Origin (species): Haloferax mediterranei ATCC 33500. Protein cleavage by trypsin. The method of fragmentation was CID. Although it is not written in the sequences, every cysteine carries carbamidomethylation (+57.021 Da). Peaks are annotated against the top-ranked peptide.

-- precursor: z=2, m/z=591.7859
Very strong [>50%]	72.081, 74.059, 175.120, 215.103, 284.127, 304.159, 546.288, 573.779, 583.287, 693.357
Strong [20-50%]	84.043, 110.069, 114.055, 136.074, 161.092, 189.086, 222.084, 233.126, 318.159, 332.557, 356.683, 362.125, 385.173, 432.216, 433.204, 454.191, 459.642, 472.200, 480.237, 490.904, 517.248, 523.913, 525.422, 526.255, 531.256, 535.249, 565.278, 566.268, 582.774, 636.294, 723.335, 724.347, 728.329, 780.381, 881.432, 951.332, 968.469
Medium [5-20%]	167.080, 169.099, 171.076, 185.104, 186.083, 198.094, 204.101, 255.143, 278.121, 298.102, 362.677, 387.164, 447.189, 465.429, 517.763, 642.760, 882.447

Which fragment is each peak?
74.06: immonium T, 84.04: immonium E-H2O, 114.06: b1, 175.12: y1, 215.10: b2, 284.13: b3-H2O, 304.16: y2, 385.17: b4-H2O, 432.22: y7-H2O²⁺, 433.20: y3, 472.20: b5-H2O, 526.26: y9-H2O²⁺, 546.29: y4, 582.77: precursor-H2O²⁺, 693.36: y5, 780.38: y6, 881.43: y7, 968.47: y8

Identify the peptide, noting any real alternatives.
[Acetyl]-ATSTSFLEER (high)

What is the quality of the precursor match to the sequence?
Calculated m/z: 591.7855; error: +0.7 ppm.

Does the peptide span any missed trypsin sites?
No.